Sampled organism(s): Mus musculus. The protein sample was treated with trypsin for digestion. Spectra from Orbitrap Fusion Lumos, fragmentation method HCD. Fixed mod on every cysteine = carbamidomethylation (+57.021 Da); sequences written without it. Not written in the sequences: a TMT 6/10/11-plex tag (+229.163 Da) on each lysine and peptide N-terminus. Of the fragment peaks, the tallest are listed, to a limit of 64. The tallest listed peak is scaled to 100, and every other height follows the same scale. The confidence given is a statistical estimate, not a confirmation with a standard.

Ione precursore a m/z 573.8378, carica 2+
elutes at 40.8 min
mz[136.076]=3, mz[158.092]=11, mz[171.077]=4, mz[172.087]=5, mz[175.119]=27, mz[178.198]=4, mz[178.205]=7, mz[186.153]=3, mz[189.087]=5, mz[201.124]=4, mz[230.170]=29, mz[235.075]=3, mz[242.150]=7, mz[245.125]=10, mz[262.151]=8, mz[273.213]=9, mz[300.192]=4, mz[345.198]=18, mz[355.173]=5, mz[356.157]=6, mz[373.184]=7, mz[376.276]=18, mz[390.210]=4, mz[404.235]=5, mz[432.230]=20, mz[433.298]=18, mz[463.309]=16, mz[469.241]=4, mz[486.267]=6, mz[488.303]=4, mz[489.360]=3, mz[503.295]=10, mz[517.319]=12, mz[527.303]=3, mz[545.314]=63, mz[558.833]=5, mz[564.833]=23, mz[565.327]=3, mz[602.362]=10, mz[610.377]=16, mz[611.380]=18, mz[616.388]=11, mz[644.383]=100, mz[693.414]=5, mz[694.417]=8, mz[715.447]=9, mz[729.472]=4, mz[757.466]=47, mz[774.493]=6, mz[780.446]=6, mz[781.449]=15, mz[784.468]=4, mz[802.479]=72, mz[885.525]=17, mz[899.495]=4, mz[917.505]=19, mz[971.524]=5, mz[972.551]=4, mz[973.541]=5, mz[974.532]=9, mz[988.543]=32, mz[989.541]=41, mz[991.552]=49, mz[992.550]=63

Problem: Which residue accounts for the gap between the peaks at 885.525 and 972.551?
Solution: The gap amounts to 87.026; the matching residue is serine (S) at residue mass 87.032.

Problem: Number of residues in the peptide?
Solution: Residues: 8.

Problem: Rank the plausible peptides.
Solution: {"DSLVLQSR": 0.99}

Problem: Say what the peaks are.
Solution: y(1) 175.119; y(2) 262.151; y(3) 390.210; y(4) 503.295; y(5) 602.362; y(6) 715.447; y(7) 802.479; b(1) 345.198; b(2) 432.230; b(3) 545.314; b(4) 644.383; b(5) 757.466; b(6) 885.525; b(7) 972.551; y(1)-17 158.092; y(2)-17 245.125; y(3)-17 373.184; y(4)-17 486.267; y(7)-18 784.468; b(3)-18 527.303; a(2) 404.235; a(3) 517.319; a(4) 616.388; a(5) 729.472; precursor-18(2+) 564.833; precursor-17(2+) 565.327; internal-SL 201.124; internal-LQ 242.150; internal-SLV 300.192; intact tag 230.170

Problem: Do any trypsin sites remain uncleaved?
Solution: Zero missed sites.

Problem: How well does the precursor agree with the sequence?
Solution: +0.3 ppm, based on a calculated m/z of 573.8376.